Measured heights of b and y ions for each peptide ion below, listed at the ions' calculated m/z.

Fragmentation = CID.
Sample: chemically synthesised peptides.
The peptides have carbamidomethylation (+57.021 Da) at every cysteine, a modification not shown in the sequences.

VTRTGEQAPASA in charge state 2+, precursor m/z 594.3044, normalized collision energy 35
177.087 2 y(2)
345.177 50 y(4)
357.224 5 b(3)
416.214 12 y(5)
422.220 2 b(8)^2+
458.272 1 b(4)
470.746 10 b(9)^2+
494.246 10 y(10)^2+
506.265 36 b(10)^2+
515.294 5 b(5)
544.273 6 y(6)
549.781 76 b(11)^2+
644.336 4 b(6)
730.337 2 y(8)
772.395 17 b(7)
831.384 4 y(9)
843.432 100 b(8)
987.485 2 y(10)
1011.522 13 b(10)

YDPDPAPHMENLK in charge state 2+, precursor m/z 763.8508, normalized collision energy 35
279.098 1 b(2)
434.721 7 y(7)^2+
447.193 1 b(8)^2+
491.177 3 b(4)
503.282 1 y(4)
518.766 39 y(9)^2+
624.806 100 y(11)^2+
634.323 2 y(5)
659.267 4 b(6)
682.319 3 y(12)^2+
868.435 16 y(7)
939.472 1 y(8)
1036.524 26 y(9)
1248.604 2 y(11)
1380.589 1 b(12)

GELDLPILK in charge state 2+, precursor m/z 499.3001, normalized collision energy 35
147.113 3 y(1)
187.071 42 b(2)
260.197 4 y(2)
300.155 26 b(3)
373.281 1 y(3)
406.268 67 y(7)^2+
415.182 17 b(4)
470.334 49 y(4)
528.266 28 b(5)
583.418 28 y(5)
698.445 88 y(6)
738.403 5 b(7)
811.529 100 y(7)
851.487 17 b(8)

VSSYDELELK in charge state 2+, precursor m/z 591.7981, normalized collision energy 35
187.108 11 b(2)
260.197 11 y(2)
389.239 10 y(3)
437.203 3 b(4)
498.748 13 y(8)^2+
502.324 9 y(4)
542.264 9 y(9)^2+
552.230 6 b(5)
631.366 13 y(5)
681.273 1 b(6)
746.393 37 y(6)
794.357 4 b(7)
909.456 24 y(7)
923.399 7 b(8)
996.488 100 y(8)
1036.483 6 b(9)
1083.520 26 y(9)

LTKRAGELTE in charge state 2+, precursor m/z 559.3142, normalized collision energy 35
215.139 13 b(2)
249.108 29 y(2)
314.200 3 b(6)^2+
343.234 1 b(3)
362.192 4 y(3)
378.722 16 b(7)^2+
435.264 32 b(8)^2+
452.248 28 y(8)^2+
485.788 100 b(9)^2+
499.335 17 b(4)
502.772 64 y(9)^2+
570.372 6 b(5)
619.293 3 y(6)
627.394 7 b(6)
756.436 68 b(7)
775.394 20 y(7)
869.520 67 b(8)
903.489 26 y(8)
970.568 9 b(9)
1004.537 4 y(9)

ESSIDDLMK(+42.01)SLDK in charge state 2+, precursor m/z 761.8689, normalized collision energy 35
262.140 13 y(2)
304.114 2 b(3)
375.224 13 y(3)
417.198 2 b(4)
462.256 100 y(4)
496.260 3 y(8)^2+
532.225 5 b(5)
610.316 6 y(10)^2+
631.303 1 b(11)^2+
632.361 87 y(5)
647.252 5 b(6)
653.832 14 y(11)^2+
688.816 2 b(12)^2+
697.348 3 y(12)^2+
876.486 32 y(7)
891.376 9 b(8)
991.513 43 y(8)
1061.482 17 b(9)
1106.540 98 y(9)
1148.514 4 b(10)
1219.624 10 y(10)
1261.598 4 b(11)
1306.656 12 y(11)
1376.625 8 b(12)